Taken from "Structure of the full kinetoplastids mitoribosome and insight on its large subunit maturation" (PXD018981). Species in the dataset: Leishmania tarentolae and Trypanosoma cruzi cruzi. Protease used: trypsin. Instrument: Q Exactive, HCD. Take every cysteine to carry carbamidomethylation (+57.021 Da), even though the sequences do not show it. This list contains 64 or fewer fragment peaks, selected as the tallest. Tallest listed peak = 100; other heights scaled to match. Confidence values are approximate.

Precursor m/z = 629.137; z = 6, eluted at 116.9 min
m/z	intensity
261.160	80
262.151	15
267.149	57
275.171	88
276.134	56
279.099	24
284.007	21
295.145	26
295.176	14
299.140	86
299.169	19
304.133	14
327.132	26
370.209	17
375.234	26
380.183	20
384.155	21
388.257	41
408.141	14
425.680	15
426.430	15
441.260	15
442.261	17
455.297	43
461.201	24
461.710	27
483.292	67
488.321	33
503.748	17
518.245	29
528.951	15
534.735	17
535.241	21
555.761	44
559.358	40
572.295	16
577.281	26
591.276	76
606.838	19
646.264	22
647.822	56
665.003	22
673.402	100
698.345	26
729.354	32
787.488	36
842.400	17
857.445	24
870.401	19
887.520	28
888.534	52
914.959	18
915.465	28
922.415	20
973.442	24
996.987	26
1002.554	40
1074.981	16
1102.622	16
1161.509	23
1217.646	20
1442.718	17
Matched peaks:
y13+++: 528.951
y14++: 857.445
y15++: 914.959
y17+++: 698.345
b2: 261.160
b9++: 555.761
b10++: 591.276
b11++: 647.822
b12++: 729.354
internal-YYG: 384.155
internal-YDE: 408.141
y15++ 13C: 915.465
Shortlist: {"LFFQHQGDHALYYGTYDEPSRLDEDRVQLEK": "90%"}
Formula: C169H245N45O54
Explained intensity: 23%
Backbone bonds with an ion: 9 of 30
Source protein: Ribosomal protein S8 (LtaPh_1808100, A0A640KDX6)
Location: 131-161
Protein's organism: Leishmania tarentolae
Residues the ladder does not order: L1-F2, F3-H9, Y13-G14, T15-Y16, P19-K31